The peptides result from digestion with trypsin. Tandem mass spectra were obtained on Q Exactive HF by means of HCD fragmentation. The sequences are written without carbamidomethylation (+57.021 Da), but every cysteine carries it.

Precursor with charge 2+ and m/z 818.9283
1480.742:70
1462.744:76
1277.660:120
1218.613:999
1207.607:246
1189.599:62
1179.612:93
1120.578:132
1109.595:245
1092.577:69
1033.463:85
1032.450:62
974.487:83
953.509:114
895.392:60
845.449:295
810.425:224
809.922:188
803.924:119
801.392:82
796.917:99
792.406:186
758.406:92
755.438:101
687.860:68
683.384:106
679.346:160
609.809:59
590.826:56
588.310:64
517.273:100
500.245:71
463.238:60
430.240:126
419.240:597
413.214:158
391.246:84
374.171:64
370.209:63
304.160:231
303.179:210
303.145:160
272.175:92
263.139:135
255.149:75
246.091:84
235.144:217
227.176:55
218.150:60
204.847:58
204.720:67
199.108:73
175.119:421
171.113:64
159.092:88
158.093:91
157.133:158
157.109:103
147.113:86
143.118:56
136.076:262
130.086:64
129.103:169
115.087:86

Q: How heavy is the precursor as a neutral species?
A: 1635.842 Da. Working: subtract the proton mass 1.00728 from the m/z, then multiply by 2.

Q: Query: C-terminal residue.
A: R (arginine).

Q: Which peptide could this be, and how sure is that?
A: VYRPFESGLASPTGR, near certain

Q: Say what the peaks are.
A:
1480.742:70 [unknown]
1462.744:76 [b14]
1277.660:120 [unknown]
1218.613:999 [y12]
1207.607:246 [b11]
1189.599:62 [b11-H2O]
1179.612:93 [a11]
1120.578:132 [b10]
1109.595:245 [unknown]
1092.577:69 [a10]
1033.463:85 [unknown]
1032.450:62 [unknown]
974.487:83 [y10]
953.509:114 [unknown]
895.392:60 [unknown]
845.449:295 [y9]
810.425:224 [precursor-H2O^2+ iso1]
809.922:188 [precursor-H2O^2+]
803.924:119 [unknown]
801.392:82 [unknown]
796.917:99 [unknown]
792.406:186 [b6]
758.406:92 [unknown]
755.438:101 [unknown]
687.860:68 [y13^2+]
683.384:106 [y7-H2O]
679.346:160 [y13-NH3^2+]
609.809:59 [y12^2+]
590.826:56 [unknown]
588.310:64 [y6]
517.273:100 [y5]
500.245:71 [y5-NH3]
463.238:60 [unknown]
430.240:126 [y4]
419.240:597 [b3]
413.214:158 [y4-NH3]
391.246:84 [a3]
374.171:64 [int(PFE)]
370.209:63 [unknown]
304.160:231 [unknown]
303.179:210 [unknown]
303.145:160 [unknown]
272.175:92 [unknown]
263.139:135 [b2]
255.149:75 [unknown]
246.091:84 [unknown]
235.144:217 [a2]
227.176:55 [unknown]
218.150:60 [unknown]
204.847:58 [unknown]
204.720:67 [unknown]
199.108:73 [int(PT)]
175.119:421 [y1]
171.113:64 [int(GL)]
159.092:88 [unknown]
158.093:91 [y1-NH3]
157.133:158 [unknown]
157.109:103 [y1-H2O]
147.113:86 [unknown]
143.118:56 [int(GL-CO)]
136.076:262 [Y immonium]
130.086:64 [unknown]
129.103:169 [unknown]
115.087:86 [unknown]